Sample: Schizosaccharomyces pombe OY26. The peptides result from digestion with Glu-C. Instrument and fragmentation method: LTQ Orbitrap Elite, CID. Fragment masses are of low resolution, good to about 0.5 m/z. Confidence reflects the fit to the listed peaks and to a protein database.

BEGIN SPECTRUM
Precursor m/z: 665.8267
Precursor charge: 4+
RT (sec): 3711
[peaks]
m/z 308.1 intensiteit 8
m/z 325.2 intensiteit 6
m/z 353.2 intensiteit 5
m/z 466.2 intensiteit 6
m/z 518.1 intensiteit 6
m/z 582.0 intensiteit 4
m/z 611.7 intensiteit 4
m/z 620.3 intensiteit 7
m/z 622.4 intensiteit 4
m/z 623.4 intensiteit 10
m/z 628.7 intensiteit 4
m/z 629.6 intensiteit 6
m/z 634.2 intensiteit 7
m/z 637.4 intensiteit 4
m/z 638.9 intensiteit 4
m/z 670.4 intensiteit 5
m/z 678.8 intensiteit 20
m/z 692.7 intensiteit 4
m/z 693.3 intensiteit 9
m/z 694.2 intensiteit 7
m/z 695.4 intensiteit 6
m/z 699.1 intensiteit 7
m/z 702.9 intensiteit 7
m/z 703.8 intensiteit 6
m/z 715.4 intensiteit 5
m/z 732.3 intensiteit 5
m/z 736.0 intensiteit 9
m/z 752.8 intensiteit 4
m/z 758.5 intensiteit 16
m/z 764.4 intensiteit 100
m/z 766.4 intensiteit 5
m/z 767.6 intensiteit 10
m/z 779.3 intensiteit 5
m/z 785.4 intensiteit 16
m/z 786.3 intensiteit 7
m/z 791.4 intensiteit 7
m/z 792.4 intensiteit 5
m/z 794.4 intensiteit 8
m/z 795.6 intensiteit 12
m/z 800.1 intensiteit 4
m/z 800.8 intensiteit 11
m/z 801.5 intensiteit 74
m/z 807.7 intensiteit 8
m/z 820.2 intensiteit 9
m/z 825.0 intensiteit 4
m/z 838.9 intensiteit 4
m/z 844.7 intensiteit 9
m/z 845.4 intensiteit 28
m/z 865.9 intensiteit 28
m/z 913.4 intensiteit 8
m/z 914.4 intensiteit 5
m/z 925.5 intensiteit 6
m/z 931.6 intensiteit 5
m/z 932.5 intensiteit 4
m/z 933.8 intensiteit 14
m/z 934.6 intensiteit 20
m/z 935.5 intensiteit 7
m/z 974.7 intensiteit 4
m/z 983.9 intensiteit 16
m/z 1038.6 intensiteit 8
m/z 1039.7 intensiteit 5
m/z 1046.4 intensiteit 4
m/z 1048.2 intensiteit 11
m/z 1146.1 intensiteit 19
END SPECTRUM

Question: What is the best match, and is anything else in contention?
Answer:
1) KLEPVQVHMQDVQNTKDSKFC[Carbamidomethyl]E, confident, 99%

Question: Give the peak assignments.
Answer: 764.4: y19^3, 678.8: y11^2, 983.9: y16^2, 785.4: y6, 933.8: y15^2, 736.0: y12^2, 1038.6: y17-H2O^2, 794.4: b7, 308.1: y2, 913.4: y7, 786.3: y6 13C, 702.9: b12^2, 914.4: y7 13C, 353.2: b3-H2O, 931.6: b8, 670.4: y5

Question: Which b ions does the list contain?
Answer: b7, b8 and b12.

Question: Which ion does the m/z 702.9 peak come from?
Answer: m/z 702.9 is labelled b12^2, which refers to the first 12 residues (KLEPVQVHMQDV), charge 2+.

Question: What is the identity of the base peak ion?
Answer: m/z 764.4 is assigned as y19^3, that is, the last 19 residues (PVQVHMQDVQNTKDSKFCE), charge 3+.